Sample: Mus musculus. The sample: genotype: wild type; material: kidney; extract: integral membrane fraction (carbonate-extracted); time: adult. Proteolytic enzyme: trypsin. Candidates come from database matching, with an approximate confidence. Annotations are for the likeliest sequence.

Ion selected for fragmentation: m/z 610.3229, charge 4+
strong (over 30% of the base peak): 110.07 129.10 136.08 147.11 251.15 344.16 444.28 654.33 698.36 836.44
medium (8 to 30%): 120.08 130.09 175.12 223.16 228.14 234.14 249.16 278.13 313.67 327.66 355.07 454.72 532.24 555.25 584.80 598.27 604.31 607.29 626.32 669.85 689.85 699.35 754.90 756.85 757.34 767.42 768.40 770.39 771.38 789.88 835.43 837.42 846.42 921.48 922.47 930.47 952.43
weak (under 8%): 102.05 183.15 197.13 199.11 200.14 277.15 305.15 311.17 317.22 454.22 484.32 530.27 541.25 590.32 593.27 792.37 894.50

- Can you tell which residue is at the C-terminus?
  Lysine, symbol K.

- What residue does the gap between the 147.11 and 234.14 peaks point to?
  Gap: 87.03 | Match: serine (S) | Residue mass: 87.03

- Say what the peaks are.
  147.11,y1 +K
234.14,y2 +S
444.28,y4 +PL
584.80,y10++
669.85,y12++ +GI
698.36,y13++ +G
754.90,y14++ +I
836.44,y15++ +Y
197.13,b2 +PV
344.16,b3 +M[+15.9949]
555.25,b5 +PN
654.33,b6 +V
767.42,b7 +I
930.47,b8 +Y
129.10,y1-H2O
130.09,y1-NH3
689.85,y13-NH3++
200.14,IN-CO internal
228.14,IN internal
249.16,IY-CO internal
277.15,IY internal
110.07,imm H
136.08,imm Y

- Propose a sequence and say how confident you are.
  #1 PVM[+15.9949]PNVIYIGGINC[+57.0215]HQGKPLSK - fairly confident

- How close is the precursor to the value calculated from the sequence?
  Since the calculated m/z is 610.3225, the error works out to +0.6 ppm.

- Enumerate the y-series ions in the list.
  y1, y2, y4, y10, y12, y13, y14 and y15.

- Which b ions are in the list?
  b2, b3, b5, b6, b7 and b8.

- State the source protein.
  UDP-glucuronosyltransferase 1A7 (Ugt1a7, Q6ZQM8), residues 265 to 286.